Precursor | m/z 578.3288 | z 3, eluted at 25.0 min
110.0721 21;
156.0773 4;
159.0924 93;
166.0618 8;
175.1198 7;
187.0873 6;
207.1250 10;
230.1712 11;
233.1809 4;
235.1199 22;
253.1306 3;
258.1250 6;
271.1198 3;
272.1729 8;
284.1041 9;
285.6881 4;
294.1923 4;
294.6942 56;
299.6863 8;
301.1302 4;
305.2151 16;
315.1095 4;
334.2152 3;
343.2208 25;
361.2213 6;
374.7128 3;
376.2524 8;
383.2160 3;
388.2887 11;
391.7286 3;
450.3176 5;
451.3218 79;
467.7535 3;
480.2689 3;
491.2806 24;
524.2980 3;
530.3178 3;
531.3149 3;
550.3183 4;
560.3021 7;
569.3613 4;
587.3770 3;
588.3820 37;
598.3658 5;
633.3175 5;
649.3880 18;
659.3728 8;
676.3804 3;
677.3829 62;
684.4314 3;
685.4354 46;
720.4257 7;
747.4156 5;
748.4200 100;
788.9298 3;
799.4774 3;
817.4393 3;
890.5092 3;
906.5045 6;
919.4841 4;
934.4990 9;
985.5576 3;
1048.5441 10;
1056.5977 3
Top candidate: (+304.21)-ADSVAWNPHK(+304.21)
Match confidence: high, 99%
Chemical formula: C66[13C]14H123N17[15N]4O21; Mass error: +5.3 ppm; Explained intensity: 81%; Bond coverage: 8 of 9; Observed mass: 1731.965 Da
Explained peaks:
* 110.0721 = H immonium
* 159.0924 = W immonium
* 207.1250 = int(PH-CO)
* 235.1199 = int(PH)
* 258.1250 = int(AW)
* 294.6942 = y2++
* 301.1302 = int(WN)
* 305.2151 = whole tag
* 343.2208 = y3++
* 376.2524 = b1
* 391.7286 = y4-NH3++
* 451.3218 = y1
* 491.2806 = b2
* 550.3183 = a3
* 560.3021 = b3-H2O
* 588.3820 = y2
* 633.3175 = b9-NH3++
* 649.3880 = a4
* 659.3728 = b4-H2O
* 677.3829 = b4
* 685.4354 = y3
* 720.4257 = a5
* 748.4200 = b5
* 799.4774 = y4
* 906.5045 = a6
* 934.4990 = b6
* 985.5576 = y5
* 1048.5441 = b7
* 1056.5977 = y6

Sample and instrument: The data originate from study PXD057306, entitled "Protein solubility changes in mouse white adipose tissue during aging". Sample organism: Mus musculus. Conditions of this sample: run type: fraction series; material: white adipose tissue; fraction: basic pH reverse phase fraction 34. The proteins had been digested by trypsin. Which instrument and fragmentation? Q Exactive HF and HCD.